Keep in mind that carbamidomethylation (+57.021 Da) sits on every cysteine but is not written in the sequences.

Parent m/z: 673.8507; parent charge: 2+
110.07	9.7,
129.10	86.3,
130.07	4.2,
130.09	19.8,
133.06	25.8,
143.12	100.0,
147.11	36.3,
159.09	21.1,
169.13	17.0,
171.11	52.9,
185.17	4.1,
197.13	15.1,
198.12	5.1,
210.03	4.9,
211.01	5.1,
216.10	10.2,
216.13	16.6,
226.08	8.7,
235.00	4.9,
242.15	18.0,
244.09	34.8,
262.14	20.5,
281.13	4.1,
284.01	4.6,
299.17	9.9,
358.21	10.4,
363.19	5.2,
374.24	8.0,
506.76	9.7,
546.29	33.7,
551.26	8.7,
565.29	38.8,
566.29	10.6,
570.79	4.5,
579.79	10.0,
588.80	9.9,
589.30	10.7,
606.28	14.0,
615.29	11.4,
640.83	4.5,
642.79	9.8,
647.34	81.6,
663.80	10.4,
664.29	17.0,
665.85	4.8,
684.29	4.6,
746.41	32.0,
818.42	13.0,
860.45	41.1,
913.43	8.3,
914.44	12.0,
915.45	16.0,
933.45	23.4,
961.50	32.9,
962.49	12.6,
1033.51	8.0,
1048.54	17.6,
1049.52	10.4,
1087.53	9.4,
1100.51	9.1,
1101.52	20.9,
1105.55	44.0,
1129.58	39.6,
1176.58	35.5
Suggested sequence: GIAGSTNVTGDQVK [99%]
Mods: none | Theoretical neutral mass: 1345.6838 Da | Explained intensity: 60% | Backbone bonds with an ion: 11 of 13 | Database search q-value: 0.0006 | Observed mass: 1345.687 Da
Peak assignments: 129.10 is y1-H2O; 130.09 is y1-NH3; 143.12 is a2; 147.11 is y1; 171.11 is b2; 216.10 is int(TN); 242.15 is b3; 244.09 is int(DQ); 299.17 is b4; 374.24 is y3; 546.29 is y5; 579.79 is y12-H2O^2; 588.80 is y12^2; 589.30 is y12^2 isotope; 647.34 is y6; 746.41 is y7; 860.45 is y8; 961.50 is y9; 1048.54 is y10; 1101.52 is b12; 1105.55 is y11; 1176.58 is y12

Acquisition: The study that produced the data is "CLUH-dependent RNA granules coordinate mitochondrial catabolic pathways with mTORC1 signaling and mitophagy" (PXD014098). This sample is of Mus musculus origin. Experimental condition: material: primary hepatocytes; genotype: liver-specific Cluh knockout. Enzymatic digestion was performed using trypsin. Which instrument and fragmentation? Q Exactive and HCD.